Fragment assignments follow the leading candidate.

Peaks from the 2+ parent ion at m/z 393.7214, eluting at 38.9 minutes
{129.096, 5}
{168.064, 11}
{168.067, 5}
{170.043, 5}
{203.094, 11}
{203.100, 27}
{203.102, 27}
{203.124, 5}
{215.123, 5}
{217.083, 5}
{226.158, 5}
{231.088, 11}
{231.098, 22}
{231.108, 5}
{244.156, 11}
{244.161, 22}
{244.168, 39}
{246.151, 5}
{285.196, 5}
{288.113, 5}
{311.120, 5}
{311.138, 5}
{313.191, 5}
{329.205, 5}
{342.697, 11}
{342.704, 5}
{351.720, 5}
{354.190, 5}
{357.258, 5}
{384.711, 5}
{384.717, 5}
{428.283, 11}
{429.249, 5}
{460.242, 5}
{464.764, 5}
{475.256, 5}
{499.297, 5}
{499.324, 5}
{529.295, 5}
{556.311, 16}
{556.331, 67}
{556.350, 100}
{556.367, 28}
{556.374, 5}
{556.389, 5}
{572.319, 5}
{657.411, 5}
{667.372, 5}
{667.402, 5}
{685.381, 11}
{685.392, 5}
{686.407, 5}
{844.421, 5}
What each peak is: 244.17 is y2, 428.28 is y4, 499.32 is y5, 556.35 is y6, 685.39 is y7, 231.10 is b2, 226.16 is y2-H2O, 667.37 is y7-H2O, 203.10 is a2, 384.72 is p-H2O²⁺, 313.19 is internal GAAL
Assignment: TEGAALPK [confident, 99%]
Modifications: none
Formula: C34H59N9O12
Calculated mass: 785.4283 Da
Mass error: -0.1 ppm
Explained intensity: 37%
Bond coverage: 5 of 7
Taxon: Chlamydomonas reinhardtii
Precursor neutral mass: 785.428 Da

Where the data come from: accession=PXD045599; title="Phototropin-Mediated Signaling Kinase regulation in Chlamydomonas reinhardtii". The specimen is from Chlamydomonas reinhardtii. Proteins were digested with trypsin. Instrument: TripleTOF 5600.